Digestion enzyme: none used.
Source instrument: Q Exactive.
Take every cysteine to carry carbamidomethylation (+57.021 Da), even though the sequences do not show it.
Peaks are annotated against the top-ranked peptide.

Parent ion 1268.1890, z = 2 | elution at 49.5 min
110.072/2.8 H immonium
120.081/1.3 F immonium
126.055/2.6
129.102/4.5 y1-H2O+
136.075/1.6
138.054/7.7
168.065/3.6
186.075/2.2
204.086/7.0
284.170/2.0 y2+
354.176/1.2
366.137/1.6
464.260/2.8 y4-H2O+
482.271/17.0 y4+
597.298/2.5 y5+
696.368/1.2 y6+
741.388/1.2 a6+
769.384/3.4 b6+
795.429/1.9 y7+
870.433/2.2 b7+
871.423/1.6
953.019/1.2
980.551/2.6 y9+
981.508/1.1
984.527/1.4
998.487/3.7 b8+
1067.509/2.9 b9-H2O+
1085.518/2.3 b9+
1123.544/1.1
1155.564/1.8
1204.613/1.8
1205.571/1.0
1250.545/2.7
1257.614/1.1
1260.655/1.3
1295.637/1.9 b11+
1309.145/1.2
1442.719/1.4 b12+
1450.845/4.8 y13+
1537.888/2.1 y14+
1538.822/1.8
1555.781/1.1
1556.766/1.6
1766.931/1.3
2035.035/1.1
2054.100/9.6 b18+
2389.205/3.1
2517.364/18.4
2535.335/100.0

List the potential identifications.
IIFEEHTQSPIFLGKVVDPTHK (confidence 0.99)

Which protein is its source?
Alpha-1-antitrypsin 1-1 (Serpina1a, P07758), residues 392 to 413.

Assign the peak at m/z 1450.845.
The peak at m/z 1450.845 is y13+: the last 13 residues (PIFLGKVVDPTHK), charge 1+.